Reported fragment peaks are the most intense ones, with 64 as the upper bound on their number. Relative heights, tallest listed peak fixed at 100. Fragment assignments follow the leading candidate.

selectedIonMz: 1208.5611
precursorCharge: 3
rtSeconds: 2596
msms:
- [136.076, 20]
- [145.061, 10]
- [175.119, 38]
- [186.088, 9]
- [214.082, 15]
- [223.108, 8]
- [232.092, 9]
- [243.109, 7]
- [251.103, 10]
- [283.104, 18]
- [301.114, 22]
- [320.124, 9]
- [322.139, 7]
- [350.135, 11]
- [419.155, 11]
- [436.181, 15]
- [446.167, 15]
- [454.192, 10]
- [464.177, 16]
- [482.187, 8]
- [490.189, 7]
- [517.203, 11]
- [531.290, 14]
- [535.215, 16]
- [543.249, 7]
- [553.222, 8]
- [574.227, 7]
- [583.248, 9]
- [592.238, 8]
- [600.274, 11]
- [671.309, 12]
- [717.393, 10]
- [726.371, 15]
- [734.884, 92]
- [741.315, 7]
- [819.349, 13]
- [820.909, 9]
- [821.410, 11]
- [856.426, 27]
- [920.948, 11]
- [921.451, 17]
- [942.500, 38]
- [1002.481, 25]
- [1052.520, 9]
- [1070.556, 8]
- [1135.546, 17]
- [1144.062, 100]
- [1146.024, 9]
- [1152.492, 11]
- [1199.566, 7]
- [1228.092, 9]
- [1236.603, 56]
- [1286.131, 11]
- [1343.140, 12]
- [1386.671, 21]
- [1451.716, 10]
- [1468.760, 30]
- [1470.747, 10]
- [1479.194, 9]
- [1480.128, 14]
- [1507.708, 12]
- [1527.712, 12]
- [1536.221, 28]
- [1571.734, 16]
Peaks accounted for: 175.119 -> y1; 531.290 -> y4; 717.393 -> y6; 942.500 -> y8; 1070.556 -> y9; 1468.760 -> y12; 734.884 -> y12^2+; 820.909 -> y14^2+; 856.426 -> y15^2+; 920.948 -> y16^2+; 1002.481 -> y17^2+; 1144.062 -> y20^2+; 1236.603 -> y22^2+; 1286.131 -> y23^2+; 1343.140 -> y24^2+; 1386.671 -> y25^2+; 1479.194 -> y27^2+; 1507.708 -> y28^2+; 1536.221 -> y29^2+; 1571.734 -> y30^2+; 145.061 -> b2; 232.092 -> b3; 482.187 -> b5; 553.222 -> b6; 1152.492 -> b13; 726.371 -> y12-NH3^2+; 1135.546 -> y20-NH3^2+; 1199.566 -> y21-NH3^2+; 1228.092 -> y22-NH3^2+; 1527.712 -> y29-NH3^2+; 214.082 -> b3-H2O; 301.114 -> b4-H2O; 464.177 -> b5-H2O; 535.215 -> b6-H2O; 592.238 -> b7-H2O; 454.192 -> a5; 186.088 -> int. GQ; 223.108 -> int. SY-CO; 243.109 -> int. NQ; 251.103 -> int. SY; 322.139 -> int. SYA; 136.076 -> immonium Y; 821.410 -> y14^2+ M+1; 921.451 -> y16^2+ M+1
Shortlist:
1) SGSSYAGGGQSNVGQPSVYEAGDQRNQPQSVLNER (prob. 0.99)
Formula: C148H231N49O58
Mass error: -0.5 ppm
Intensity explained: 80%
Backbone bonds with an ion: 21 of 34
Precursor neutral mass: 3622.661 Da
Order not shown by the fragments: S1-G2, S4-Y5, G9-Q10, G14-Q15, P16-V18, G22-D23, Q24-N26, P28-Q29, S30-V31, L32-E34

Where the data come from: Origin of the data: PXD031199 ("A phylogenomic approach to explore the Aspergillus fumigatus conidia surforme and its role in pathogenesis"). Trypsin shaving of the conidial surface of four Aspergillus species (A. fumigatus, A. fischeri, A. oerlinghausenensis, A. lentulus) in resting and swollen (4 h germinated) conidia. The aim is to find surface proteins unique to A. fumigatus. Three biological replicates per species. The sample: material: conidial surface peptides (trypsin shaving); medium: potato dextrose agar. Protein digestion was performed with trypsin. Spectra were acquired on Q Exactive HF.